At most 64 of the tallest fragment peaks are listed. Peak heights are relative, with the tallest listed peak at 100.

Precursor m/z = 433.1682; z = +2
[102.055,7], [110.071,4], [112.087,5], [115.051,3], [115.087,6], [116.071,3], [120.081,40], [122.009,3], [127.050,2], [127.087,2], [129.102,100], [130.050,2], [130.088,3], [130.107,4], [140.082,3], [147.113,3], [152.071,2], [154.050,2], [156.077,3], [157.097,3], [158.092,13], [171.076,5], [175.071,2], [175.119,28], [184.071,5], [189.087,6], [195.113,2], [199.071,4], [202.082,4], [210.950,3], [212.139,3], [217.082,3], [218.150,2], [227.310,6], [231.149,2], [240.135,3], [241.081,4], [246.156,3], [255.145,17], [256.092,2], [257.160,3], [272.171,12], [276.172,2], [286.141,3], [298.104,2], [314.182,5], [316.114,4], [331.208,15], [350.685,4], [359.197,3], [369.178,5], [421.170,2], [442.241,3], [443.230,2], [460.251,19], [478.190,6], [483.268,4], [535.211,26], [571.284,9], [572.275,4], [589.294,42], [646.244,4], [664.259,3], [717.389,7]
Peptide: GGSEGGC[+45.9877]PR (0.99)
Chemical formula: C31H52N12O13S2 | Intensity explained: 27% | Bonds covered: 7 of 8 | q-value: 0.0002 | Organism: Homo sapiens | Neutral mass: 864.322 Da
Peak annotations:
- 175.119: y1
- 272.171: y2
- 421.170: y3
- 478.190: y4
- 535.211: y5
- 664.259: y6
- 115.051: b2
- 202.082: b3
- 158.092: y1-NH3
- 255.145: y2-NH3
- 646.244: y6-H2O
- 184.071: b3-H2O
- 102.055: imm. E
- 112.087: imm. R-NH3

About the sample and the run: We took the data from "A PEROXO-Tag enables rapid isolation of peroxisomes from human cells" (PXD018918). Sample source (organism): Homo sapiens. Sample details: strain: HEK293T; material: whole-cell lysate; extract: none (whole-cell digest); pool: Control-PEROXO and HA-PEROXO cells combined, high pH fractionated. For digestion, trypsin was used. The measurements were made on Q Exactive HF-X.